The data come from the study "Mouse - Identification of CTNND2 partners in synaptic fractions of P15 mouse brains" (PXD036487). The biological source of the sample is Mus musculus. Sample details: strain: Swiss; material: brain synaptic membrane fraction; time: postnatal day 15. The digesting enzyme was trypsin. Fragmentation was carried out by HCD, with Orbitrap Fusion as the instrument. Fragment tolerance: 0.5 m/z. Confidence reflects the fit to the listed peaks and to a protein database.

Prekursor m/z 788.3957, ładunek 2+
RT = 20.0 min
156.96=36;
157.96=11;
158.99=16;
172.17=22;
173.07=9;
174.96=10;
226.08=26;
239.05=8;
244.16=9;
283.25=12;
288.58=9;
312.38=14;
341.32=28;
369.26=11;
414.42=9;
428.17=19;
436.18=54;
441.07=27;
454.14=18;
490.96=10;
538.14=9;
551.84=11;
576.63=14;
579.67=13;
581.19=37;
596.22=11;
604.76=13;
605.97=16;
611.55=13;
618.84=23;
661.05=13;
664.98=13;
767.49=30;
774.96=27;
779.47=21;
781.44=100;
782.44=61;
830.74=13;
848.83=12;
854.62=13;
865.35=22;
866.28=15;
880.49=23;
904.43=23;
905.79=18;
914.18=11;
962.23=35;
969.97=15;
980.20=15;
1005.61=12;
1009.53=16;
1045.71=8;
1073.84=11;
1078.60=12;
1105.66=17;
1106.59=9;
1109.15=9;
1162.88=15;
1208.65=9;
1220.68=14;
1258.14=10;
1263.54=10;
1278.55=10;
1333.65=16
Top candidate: GNAGGGGPQVPQQSPPK, probability 99%
Modifications: none; Elemental formula: C66H106N22O23; Calculated monoisotopic mass: 1574.7801 Da; Mass error: -2.1 ppm; Bond coverage: 8 of 16; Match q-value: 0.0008; Protein match: Protein FAM53C (Fam53c, Q8BXQ8); Residues: 149-165; Species: Mus musculus; Observed mass: 1574.777 Da; Order not shown by the fragments: G1-N2, P8-Q9, P11-Q13, P16-K17
What each peak is:
781.44	y7
782.44	y7 iso1
341.32	y3
226.08	b3-NH3
880.49	y8
172.17	b2
779.47	precursor-H2O²⁺
428.17	y4
454.14	b7-NH3
1105.66	y10
1333.65	y14
244.16	y2
1106.59	y10 iso1